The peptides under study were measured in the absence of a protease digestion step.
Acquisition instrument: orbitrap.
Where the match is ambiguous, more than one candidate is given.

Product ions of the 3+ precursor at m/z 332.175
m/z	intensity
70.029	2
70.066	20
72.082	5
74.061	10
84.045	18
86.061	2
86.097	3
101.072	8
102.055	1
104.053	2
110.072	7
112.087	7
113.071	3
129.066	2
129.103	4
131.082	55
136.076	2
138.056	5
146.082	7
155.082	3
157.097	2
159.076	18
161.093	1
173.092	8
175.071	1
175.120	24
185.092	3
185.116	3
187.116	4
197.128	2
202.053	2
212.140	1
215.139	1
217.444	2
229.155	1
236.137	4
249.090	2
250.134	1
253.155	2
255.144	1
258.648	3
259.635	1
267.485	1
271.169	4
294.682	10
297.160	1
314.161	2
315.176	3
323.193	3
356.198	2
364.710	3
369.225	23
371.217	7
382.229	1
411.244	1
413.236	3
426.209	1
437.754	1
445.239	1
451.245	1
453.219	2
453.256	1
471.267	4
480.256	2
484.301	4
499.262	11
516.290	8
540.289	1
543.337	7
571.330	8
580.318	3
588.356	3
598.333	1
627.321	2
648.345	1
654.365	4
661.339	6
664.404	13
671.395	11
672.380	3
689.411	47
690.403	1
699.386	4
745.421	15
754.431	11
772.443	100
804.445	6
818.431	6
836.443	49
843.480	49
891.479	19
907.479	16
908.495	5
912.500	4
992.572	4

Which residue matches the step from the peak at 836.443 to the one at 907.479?
Observed 71.036, residue mass 71.037, matched to alanine (A).

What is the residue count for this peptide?
A total of 9 residues.

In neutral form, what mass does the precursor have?
Take the m/z, subtract 1.00728, multiply what remains by 3, and you get 993.503 Da.

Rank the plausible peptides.
SAM[Oxidation]TSGIRR - 0.95

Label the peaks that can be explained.
175.120 -> y1 | 588.356 -> y5 | 294.682 -> y5^2 | 689.411 -> y6 | 836.443 -> y7 | 907.479 -> y8 | 159.076 -> b2 | 484.301 -> y4-NH3 | 571.330 -> y5-NH3 | 671.395 -> y6-H2O | 672.380 -> y6-NH3 | 772.443 -> y7-CH4SO | 818.431 -> y7-H2O | 843.480 -> y8-CH4SO | 445.239 -> y8-H2O^2 | 131.082 -> a2 | 74.061 -> immonium T | 86.097 -> immonium L/I | 104.053 -> immonium M | 112.087 -> immonium R-NH3

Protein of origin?
TRIO and F-actin-binding protein (TRIOBP, Q9H2D6), residues 1868 to 1876; the same sequence is also encoded elsewhere (other genes: 1).

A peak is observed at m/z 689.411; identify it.
m/z 689.411 corresponds to y6, i.e. the last 6 residues (TSGIRR), charge 1+.